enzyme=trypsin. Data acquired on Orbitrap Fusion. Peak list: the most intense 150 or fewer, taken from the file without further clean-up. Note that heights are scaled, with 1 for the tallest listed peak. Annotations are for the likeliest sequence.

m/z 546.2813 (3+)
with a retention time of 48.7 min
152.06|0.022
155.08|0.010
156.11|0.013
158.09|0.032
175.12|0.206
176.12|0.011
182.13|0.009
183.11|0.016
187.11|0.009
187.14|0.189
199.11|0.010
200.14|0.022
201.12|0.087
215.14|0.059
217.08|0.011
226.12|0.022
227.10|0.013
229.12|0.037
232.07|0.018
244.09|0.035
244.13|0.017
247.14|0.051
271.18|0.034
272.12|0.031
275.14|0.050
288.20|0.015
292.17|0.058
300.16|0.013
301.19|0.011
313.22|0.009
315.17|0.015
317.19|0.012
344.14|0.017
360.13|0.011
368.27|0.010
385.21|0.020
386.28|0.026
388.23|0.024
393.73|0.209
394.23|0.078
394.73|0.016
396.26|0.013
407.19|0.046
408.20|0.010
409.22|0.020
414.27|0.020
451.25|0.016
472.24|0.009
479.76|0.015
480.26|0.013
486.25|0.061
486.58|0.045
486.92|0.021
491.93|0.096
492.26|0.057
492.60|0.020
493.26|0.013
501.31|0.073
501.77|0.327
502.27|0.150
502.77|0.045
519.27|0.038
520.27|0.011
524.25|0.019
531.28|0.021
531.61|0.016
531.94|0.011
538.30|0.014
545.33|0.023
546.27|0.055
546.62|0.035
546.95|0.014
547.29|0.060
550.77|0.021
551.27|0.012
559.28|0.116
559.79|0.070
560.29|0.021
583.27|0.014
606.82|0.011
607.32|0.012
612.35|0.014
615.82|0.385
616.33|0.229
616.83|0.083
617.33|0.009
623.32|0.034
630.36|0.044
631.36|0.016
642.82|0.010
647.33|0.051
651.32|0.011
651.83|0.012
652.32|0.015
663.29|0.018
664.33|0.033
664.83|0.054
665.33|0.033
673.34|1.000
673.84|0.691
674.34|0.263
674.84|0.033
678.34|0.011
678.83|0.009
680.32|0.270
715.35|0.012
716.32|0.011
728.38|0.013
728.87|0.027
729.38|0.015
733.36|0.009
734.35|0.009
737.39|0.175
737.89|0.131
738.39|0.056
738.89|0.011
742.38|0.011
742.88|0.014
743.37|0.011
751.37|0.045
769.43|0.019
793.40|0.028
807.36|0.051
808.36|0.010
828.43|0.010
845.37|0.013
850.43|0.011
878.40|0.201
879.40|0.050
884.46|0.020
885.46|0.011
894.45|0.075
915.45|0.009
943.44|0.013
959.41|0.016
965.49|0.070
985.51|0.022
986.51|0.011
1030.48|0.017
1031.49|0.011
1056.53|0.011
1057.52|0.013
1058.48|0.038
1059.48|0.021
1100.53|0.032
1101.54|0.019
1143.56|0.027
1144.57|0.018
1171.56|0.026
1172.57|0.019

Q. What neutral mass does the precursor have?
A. The value is 1635.822 Da, the product of (m/z − 1.00728) and 3.

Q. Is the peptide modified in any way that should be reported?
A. The answer is no.

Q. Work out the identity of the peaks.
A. 175.12 = y1, 288.20 = y2, 501.31 = y5, 393.73 = y7++, 451.25 = y8++, 501.77 = y9++, 559.28 = y10++, 615.82 = y11++, 673.34 = y12++, 737.39 = y13++, 491.93 = y13+++, 292.17 = b2, 407.19 = b3, 158.09 = y1-NH3, 271.18 = y2-NH3, 612.35 = y6-H2O, 769.43 = y7-NH3, 884.46 = y8-NH3, 985.51 = y9-NH3, 1100.53 = y10-NH3, 550.77 = y10-NH3++, 606.82 = y11-H2O++, 607.32 = y11-NH3++, 664.33 = y12-H2O++, 664.83 = y12-NH3++, 728.38 = y13-H2O++, 728.87 = y13-NH3++, 275.14 = b2-NH3, 201.12 = DL-CO internal, 217.08 = DT internal, 229.12 = DL internal, 244.09 = EGG internal, 244.13 = KD internal, 344.14 = DLD internal, 472.24 = KDLD internal, 176.12 = y1 M+1, 394.23 = y7++ M+1, 394.73 = y7++ M+2, 408.20 = b3 M+1, 492.26 = y13+++ M+1, 492.60 = y13+++ M+2, 502.27 = y9++ M+1, 502.77 = y9++ M+2, 551.27 = y10-NH3++ M+1, 559.79 = y10++ M+1, 560.29 = y10++ M+2, 616.33 = y11++ M+1, 616.83 = y11++ M+2, 617.33 = y11++ M+3, 665.33 = y12-NH3++ M+1, 673.84 = y12++ M+1, 674.34 = y12++ M+2, 674.84 = y12++ M+3, 729.38 = y13-NH3++ M+1, 737.89 = y13++ M+1, 738.39 = y13++ M+2, 738.89 = y13++ M+3, 885.46 = y8-NH3 M+1, 986.51 = y9-NH3 M+1, 1101.54 = y10-NH3 M+1

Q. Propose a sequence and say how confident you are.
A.
1. YKDLDTDREGGVIR, near certain, 99%
Probable co-eluting peptide: TIAC[+57.0215]QMAAAR/2 at m/z 546.77, with 215.14 = b2, 317.19 = y3, 388.23 = y4, 519.27 = y5, 647.33 = y6, 807.36 = y7, 878.40 = y8